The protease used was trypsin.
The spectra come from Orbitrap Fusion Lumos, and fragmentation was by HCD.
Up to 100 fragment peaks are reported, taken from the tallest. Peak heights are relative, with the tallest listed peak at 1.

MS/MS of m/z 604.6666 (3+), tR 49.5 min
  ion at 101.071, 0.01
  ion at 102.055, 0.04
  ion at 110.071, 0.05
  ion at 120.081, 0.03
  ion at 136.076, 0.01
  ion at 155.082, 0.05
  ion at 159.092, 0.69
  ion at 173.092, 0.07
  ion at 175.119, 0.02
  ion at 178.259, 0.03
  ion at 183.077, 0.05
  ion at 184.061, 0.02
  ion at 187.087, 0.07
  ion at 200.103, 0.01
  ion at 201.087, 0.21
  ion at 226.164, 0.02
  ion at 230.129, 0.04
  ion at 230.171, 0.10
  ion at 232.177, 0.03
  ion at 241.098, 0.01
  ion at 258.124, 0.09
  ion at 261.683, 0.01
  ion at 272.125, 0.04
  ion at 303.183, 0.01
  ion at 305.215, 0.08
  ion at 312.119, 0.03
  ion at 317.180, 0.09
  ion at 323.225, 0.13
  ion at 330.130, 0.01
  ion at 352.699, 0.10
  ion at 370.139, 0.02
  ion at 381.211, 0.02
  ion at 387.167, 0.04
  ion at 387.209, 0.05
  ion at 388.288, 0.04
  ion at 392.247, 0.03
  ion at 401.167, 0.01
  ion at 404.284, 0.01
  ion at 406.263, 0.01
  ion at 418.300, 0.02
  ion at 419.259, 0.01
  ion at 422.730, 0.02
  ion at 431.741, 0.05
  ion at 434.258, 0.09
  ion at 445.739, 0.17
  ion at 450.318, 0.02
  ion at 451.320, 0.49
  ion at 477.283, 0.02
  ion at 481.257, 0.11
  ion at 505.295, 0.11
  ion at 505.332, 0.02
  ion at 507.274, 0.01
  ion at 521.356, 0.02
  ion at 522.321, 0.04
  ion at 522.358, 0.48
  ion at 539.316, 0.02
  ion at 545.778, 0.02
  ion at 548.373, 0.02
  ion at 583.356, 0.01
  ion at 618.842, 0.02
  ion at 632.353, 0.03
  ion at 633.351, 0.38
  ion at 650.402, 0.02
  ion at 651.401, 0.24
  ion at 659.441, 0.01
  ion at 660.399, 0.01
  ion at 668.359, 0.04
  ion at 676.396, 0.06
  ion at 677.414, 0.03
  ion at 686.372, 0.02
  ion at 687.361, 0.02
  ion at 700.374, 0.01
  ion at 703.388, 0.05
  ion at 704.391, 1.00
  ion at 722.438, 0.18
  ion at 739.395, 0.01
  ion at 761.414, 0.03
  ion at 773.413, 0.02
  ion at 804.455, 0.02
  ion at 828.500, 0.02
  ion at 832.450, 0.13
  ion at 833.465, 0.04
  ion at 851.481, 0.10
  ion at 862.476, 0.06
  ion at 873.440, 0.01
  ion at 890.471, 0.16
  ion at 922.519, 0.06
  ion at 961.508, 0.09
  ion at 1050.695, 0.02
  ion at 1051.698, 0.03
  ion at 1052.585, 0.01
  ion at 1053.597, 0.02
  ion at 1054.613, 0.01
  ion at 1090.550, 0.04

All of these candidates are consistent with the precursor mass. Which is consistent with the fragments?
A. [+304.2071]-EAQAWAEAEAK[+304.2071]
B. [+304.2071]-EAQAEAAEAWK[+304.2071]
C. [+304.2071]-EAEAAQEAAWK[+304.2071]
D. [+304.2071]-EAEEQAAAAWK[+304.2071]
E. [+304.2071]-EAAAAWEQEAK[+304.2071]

A
Matched b and y fragment ions: 15 for A, 6 for B, 4 for C, 4 for D and 8 for E.

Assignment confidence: almost certain
Peaks accounted for: 451.320 y1; 226.164 y1^2; 522.358 y2; 261.683 y2^2; 651.401 y3; 722.438 y4; 851.481 y5; 922.519 y6; 434.258 b1; 505.295 b2; 633.351 b3; 704.391 b4; 890.471 b5; 961.508 b6; 1090.550 b7; 505.332 y2-17; 833.465 y5-18; 687.361 b4-17; 873.440 b5-17; 406.263 a1; 676.396 a4; 862.476 a5; 173.092 internal AE-28; 183.077 internal AE-18; 200.103 internal AQ; 201.087 internal AE; 230.129 internal AW-28; 258.124 internal AW; 272.125 internal AEA; 312.119 internal EAE-18; 330.130 internal EAE; 387.167 internal WAE; 401.167 internal AEAE; 101.071 immonium Q; 102.055 immonium E; 159.092 immonium W; 305.215 tag ion